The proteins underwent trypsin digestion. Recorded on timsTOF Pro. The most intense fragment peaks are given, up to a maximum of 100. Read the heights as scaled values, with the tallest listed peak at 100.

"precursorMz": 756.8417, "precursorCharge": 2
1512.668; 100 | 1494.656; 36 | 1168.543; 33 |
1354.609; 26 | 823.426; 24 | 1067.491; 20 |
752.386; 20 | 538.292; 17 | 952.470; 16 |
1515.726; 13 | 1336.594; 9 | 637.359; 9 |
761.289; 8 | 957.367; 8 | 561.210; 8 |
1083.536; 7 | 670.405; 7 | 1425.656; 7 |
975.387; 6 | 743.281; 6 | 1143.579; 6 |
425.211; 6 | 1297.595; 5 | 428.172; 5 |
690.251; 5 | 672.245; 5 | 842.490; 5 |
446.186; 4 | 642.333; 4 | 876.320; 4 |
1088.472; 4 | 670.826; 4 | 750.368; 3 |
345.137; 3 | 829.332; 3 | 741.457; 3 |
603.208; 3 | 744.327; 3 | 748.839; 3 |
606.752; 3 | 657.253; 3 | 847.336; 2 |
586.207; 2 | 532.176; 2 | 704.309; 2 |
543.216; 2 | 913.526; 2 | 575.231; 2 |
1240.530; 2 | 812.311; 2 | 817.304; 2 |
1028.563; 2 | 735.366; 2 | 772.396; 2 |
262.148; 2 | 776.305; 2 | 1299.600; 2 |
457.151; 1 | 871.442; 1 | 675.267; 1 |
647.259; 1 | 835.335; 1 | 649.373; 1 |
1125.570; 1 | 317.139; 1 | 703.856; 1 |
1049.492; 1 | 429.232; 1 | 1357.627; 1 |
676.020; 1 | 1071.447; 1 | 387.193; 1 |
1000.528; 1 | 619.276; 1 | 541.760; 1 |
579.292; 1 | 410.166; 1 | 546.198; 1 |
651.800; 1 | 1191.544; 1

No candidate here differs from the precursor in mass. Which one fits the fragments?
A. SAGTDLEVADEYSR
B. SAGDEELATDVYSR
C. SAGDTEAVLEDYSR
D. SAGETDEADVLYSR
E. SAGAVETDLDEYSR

Candidate D: SAGETDEADVLYSR. How many b and y ions match? 6 for A, 6 for B, 8 for C, 20 for D and 6 for E.

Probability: 0.99
Annotated peaks:
y2: 262.148
b4: 345.137
y3: 425.211
b5-H2O: 428.172
b5: 446.186
y4: 538.292
b6: 561.210
y5: 637.359
b7-H2O: 672.245
b7: 690.251
y13-H2O++: 704.309
y6-NH3: 735.366
b8-H2O: 743.281
y6: 752.386
b8: 761.289
y7: 823.426
b9: 876.320
y8: 952.470
b10-H2O: 957.367
b10: 975.387
y9-H2O: 1049.492
y9: 1067.491
b11: 1088.472
y10: 1168.543
y11: 1297.595
y12-H2O: 1336.594
y12: 1354.609
y13: 1425.656
precursor: 1512.668